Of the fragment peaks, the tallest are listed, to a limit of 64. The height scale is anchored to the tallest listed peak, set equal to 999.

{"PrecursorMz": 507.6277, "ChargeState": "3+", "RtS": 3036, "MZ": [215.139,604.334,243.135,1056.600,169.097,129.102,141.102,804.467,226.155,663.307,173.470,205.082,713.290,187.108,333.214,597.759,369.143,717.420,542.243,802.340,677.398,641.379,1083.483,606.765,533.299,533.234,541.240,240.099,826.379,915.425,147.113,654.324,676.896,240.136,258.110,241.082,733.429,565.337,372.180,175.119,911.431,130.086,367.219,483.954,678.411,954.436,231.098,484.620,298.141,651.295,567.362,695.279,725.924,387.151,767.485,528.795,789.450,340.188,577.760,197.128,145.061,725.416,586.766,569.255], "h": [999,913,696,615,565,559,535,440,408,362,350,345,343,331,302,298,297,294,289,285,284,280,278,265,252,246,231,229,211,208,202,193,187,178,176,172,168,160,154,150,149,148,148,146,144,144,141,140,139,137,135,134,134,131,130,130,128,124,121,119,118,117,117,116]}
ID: APAPKPELIAAEK[Carboxymethyl]K
Reliability: 75%
Other possibilities: none
Observed mass: 1519.861 Da
Ions assigned:
y1-H2O	129.102
y1-NH3	130.086
a2	141.102
y1	147.113
b2	169.097
b3	240.136
y2	333.214
internal-PEL	340.188
y13+++	483.954
y9++	528.795
y4	533.299
internal-PKPEL	565.337
y5	604.334
y11++	641.379
y12++	676.896
y12++ 13C	677.398
y6	717.420
y13++	725.416
y13++ 13C	725.924
b8	804.467
y9	1056.600

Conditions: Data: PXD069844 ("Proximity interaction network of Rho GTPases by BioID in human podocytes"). Organism: Homo sapiens. Recorded for this sample: material: immortalized podocytes, streptavidin pulldown; treatment: BioID bait Cdc42; genotype: wild type. The proteins underwent trypsin digestion. The measurements were made on Orbitrap Fusion.